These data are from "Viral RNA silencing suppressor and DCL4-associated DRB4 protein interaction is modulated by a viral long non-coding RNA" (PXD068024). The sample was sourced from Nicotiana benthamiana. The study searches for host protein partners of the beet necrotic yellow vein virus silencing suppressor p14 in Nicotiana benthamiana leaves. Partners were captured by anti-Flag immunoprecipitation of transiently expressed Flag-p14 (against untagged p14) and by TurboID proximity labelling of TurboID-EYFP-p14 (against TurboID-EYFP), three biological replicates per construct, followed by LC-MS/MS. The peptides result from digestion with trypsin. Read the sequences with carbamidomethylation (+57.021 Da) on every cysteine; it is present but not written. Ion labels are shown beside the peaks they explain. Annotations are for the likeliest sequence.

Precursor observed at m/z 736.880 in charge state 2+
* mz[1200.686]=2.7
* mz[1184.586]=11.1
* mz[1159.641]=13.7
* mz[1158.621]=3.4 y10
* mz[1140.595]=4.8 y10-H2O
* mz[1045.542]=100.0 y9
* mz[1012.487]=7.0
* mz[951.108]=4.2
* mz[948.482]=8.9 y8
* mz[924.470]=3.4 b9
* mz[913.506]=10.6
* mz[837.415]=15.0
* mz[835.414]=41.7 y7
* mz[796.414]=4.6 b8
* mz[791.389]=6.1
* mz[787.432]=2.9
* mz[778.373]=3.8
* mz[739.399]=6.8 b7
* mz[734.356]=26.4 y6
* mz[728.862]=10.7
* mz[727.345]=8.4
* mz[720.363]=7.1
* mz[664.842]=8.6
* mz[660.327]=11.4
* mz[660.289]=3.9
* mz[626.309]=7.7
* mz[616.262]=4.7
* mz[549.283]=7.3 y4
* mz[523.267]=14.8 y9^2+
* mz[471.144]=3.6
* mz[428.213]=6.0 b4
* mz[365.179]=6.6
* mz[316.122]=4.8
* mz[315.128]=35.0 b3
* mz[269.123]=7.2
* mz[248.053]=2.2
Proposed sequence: EGQLPLTGQYNPR (confidence 99%)
Modified residues: none; Explained intensity: 62%; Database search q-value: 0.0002; Precursor neutral mass: 1471.745 Da